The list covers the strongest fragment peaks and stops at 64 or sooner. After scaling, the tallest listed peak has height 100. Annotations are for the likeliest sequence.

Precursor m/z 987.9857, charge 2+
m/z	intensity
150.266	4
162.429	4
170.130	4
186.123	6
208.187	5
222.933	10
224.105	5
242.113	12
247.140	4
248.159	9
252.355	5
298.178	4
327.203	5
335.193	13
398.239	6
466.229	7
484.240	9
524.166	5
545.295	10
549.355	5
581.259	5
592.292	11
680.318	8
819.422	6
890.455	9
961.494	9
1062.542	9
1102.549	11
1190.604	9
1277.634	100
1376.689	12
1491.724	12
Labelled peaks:
| m/z | ion |
|---|---|
| 248.16 | y_2 |
| 335.19 | y_3 |
| 592.29 | y_5 |
| 819.42 | y_7 |
| 890.46 | y_8 |
| 961.49 | y_9 |
| 1062.54 | y_10 |
| 1190.60 | y_11 |
| 1277.63 | y_12 |
| 1376.69 | y_13 |
| 1491.72 | y_14 |
| 242.11 | b_3 |
| 484.24 | b_5 |
| 224.11 | b_3-18 |
| 466.23 | b_5-18 |
| 581.26 | b_6-18 |
| 680.32 | b_7-18 |
| 298.18 | internal PSL |
Ranked matches:
* GPSLEDVSQTAANIEQSTK (99%)
Calculated monoisotopic mass: 1973.9542 Da; Bonds covered: 12 of 18; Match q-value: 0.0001; From protein: Large ribosomal subunit protein uL6 (rpl6p, A0A060HGG4); Location: 147-165; Species: Nitrososphaera viennensis; Neutral mass: 1973.957 Da; Order taken from the database: G1-S3, L4-E5, N13-I14, E15-Q16, T18-K19

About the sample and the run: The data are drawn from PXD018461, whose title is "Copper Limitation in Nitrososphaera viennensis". The sample was prepared from Nitrososphaera viennensis EN76. Sample details: strain: EN76; material: cells; treatment: copper limitation (TETA chelator); time: 13 days; extract: TRIzol protein extract. Proteolytic enzyme: trypsin. Which instrument? Q Exactive Plus. Where isotope peaks gave a fragment's charge, it was converted to its singly charged m/z.